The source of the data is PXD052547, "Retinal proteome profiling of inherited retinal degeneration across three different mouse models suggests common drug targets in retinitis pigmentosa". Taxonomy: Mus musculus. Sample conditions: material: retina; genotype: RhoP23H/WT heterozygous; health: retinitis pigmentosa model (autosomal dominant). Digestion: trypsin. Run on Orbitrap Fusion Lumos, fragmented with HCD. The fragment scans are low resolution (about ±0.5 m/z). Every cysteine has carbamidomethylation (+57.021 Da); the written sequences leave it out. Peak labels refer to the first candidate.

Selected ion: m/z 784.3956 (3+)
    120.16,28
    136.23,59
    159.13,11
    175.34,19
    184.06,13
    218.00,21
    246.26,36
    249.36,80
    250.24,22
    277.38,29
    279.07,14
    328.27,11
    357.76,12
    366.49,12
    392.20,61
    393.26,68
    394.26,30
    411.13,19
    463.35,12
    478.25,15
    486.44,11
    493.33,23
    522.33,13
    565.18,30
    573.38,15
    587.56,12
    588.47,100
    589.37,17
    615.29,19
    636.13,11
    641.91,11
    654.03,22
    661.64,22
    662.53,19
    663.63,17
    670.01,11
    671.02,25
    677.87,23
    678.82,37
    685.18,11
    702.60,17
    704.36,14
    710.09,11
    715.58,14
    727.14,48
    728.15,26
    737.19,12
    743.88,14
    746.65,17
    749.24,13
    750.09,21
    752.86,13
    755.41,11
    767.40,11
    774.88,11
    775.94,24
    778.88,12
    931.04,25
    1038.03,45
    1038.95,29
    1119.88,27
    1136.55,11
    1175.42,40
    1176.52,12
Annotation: y1 = 175.34 | y5 = 615.29 | y11 2+ = 678.82 | y16 2+ = 931.04 | y18 2+ = 1038.03 | y19 2+ = 1119.88 | b3 = 392.20 | b4 2+ = 246.26 | a2 = 249.36 | imm. Y = 136.23
Proposed peptide: LYDVDGN[+0.9840]GCIDRDELLTIIR [fairly high]
Modified residues: deamidation on N7; Elemental formula: C100H163N27O36S; Theoretical neutral mass: 2350.1475 Da; Precursor error: +7.4 ppm; From protein: Guanylyl cyclase-activating protein 1 (Guca1a, P43081); Location: 98-117; Taxon: Mus musculus; Residues the ladder does not order: D5-C9, I10-L15, L16-I19